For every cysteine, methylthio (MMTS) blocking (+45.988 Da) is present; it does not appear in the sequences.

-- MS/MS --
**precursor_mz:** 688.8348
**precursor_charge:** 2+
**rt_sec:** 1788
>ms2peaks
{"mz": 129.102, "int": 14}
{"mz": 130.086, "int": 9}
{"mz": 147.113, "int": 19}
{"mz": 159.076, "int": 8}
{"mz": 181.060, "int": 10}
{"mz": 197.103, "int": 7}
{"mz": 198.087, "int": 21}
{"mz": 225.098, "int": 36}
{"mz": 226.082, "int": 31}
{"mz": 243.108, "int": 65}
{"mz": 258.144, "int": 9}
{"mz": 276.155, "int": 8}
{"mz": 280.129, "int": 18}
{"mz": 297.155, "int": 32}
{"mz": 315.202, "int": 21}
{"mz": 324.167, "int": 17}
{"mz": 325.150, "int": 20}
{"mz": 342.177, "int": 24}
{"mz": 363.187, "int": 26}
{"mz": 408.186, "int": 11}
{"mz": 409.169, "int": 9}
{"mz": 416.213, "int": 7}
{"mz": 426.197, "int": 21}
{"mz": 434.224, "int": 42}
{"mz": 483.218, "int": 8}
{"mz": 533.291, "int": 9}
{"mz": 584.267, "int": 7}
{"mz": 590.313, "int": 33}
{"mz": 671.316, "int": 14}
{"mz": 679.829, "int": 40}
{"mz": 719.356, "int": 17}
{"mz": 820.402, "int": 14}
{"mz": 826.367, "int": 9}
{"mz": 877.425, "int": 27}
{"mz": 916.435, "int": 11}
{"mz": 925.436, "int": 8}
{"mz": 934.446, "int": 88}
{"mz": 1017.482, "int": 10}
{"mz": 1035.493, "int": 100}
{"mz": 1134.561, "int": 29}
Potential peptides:
1. QNVTGGTEGVASEK - 99%
Theoretical neutral mass: 1375.6579 Da; Precursor error: -2.1 ppm; Intensity explained: 83%; Bond coverage: 12 of 13; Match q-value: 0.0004; Organism: Marchantia polymorpha; Neutral mass: 1375.655 Da; Peptide ends: one end was not made by the enzyme; Order taken from the database: Q1-N2
Peak annotations: y1-H2O at 129.102, y1-NH3 at 130.086, y1 at 147.113, internal-TG at 159.076, b2-H2O at 225.098, b2-NH3 at 226.082, b2 at 243.108, y2-H2O at 258.144, y2 at 276.155, b3-H2O at 324.167, b3-NH3 at 325.150, b3 at 342.177, y3 at 363.187, y4-H2O at 416.213, b4-NH3 at 426.197, y4 at 434.224, b5-NH3 at 483.218, y5 at 533.291, y6 at 590.313, precursor-H2O++ at 679.829, y7 at 719.356, y8 at 820.402, b9-H2O at 826.367, y9 at 877.425, y10-H2O at 916.435, b10-H2O at 925.436, y10 at 934.446, y11-H2O at 1017.482, y11 at 1035.493, y12 at 1134.561

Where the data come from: Sample origin: Marchantia polymorpha. Proteolysis was carried out with trypsin. Run on Orbitrap Exploris 480, fragmented with HCD.